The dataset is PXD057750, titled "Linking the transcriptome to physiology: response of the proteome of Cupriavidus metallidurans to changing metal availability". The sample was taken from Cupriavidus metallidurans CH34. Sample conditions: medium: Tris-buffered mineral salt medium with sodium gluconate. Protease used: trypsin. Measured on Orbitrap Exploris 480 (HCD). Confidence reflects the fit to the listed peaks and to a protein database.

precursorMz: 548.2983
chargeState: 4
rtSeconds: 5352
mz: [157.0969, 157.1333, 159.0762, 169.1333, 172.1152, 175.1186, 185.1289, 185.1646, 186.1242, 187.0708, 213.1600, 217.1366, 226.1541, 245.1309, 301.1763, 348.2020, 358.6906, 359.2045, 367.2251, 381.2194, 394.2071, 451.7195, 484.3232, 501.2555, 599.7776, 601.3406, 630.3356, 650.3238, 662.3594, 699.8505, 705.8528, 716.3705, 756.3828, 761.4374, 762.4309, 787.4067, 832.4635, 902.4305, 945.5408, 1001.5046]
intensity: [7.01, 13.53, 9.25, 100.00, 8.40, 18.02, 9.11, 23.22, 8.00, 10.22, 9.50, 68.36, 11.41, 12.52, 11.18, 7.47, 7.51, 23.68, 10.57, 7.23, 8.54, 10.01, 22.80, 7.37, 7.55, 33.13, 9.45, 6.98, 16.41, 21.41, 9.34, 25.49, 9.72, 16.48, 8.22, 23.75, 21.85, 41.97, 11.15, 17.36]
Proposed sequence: LMPLHISNVALVDANGK[Carboxymethyl]PSR
Probability: 40%
Could also be: anything else - 60%
Observed mass: 2189.164 Da
Peak labels: 175.12 is y1, 359.20 is y3, 716.37 is y6, 358.69 is y6^2+, 787.41 is y7, 394.21 is y7^2+, 902.43 is y8, 451.72 is y8^2+, 1001.50 is y9, 501.26 is y9^2+, 245.13 is b2, 217.14 is a2, 348.20 is internal-PLH, 662.36 is internal-PLHISN